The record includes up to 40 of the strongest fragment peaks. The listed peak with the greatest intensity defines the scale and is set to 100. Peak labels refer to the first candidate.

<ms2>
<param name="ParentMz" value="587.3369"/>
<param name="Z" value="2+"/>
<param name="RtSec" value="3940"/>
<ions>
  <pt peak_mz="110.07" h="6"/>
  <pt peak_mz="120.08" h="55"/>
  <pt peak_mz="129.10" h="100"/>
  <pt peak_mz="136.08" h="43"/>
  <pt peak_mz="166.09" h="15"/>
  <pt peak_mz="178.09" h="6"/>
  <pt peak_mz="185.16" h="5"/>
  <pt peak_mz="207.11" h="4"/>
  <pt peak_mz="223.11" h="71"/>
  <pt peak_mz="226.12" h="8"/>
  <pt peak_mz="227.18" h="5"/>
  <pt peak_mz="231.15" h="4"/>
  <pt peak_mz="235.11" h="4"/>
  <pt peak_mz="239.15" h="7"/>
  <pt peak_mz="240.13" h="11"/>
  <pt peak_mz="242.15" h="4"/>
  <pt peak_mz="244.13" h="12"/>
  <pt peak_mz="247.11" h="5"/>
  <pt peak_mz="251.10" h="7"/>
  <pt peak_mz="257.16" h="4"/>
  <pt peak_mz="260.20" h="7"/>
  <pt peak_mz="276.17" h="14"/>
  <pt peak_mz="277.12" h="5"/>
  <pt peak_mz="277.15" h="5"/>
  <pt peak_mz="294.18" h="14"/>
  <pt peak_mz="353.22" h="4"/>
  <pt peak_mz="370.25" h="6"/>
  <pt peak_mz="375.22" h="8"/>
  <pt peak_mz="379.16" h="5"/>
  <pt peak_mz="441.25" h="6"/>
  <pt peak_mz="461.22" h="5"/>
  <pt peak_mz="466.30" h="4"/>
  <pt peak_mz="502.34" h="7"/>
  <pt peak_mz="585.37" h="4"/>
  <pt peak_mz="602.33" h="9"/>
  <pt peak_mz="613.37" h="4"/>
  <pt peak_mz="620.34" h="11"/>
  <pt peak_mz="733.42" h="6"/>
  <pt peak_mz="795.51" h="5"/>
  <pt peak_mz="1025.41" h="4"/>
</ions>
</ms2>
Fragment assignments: y1 = 166.09; y2 = 294.18; y3 = 441.25; y6 = 795.51; b2 = 251.10; b3 = 379.16; b5 = 620.34; b6 = 733.42; y2-H2O = 276.17; y2-NH3 = 277.15; b5-H2O = 602.33; a2 = 223.11; internal LL = 227.18; internal QK = 257.16; internal QKL = 370.25; internal KLLF = 502.34; imm F = 120.08; imm Y = 136.08
Proposed sequence: SYQKLLFKF - 99%
Modified residues: none
Monoisotopic mass: 1172.6594 Da
Backbone bonds with an ion: 6 of 8
Source protein: RB1-inducible coiled-coil protein 1 (RB1CC1, Q8TDY2)
Residues: 163-171
Species: Homo sapiens
Neutral mass: 1172.659 Da
Order not shown by the fragments: S1-Y2, K4-L5

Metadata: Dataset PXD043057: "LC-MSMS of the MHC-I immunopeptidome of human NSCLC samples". Organism of origin: Homo sapiens. These are peptides measured without any protease digest. Acquisition was done on orbitrap.